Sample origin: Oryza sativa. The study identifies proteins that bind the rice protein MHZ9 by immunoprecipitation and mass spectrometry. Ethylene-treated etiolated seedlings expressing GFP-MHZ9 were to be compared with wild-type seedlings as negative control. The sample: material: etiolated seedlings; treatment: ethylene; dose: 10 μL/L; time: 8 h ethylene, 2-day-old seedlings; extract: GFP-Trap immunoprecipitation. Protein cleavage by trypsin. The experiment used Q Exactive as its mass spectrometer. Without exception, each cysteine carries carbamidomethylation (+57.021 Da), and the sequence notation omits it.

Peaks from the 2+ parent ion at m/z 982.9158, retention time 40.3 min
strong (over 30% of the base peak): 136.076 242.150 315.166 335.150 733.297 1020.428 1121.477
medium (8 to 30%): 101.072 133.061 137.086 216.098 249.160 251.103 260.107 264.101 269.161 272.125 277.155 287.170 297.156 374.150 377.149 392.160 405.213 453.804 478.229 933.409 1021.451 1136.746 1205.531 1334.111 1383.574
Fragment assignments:
335.15	y2
733.30	y6
933.41	y8
1020.43	y9
1121.48	y10
1383.57	y12
272.13	b3-H2O
251.10	internal-SY
136.08	imm(Y)
Peptide call: TTSYEDFTSSLPEGDCR
Estimated confidence: 90%
Other candidates: nothing close
Elemental formula: C81H121N21O34S; Precursor error: +3.3 ppm; Cleavages seen: 6 of 16; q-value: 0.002; Order not fixed by the main ion series: T1-E5, D6-F7, S10-L11, P12-D15, C16-R17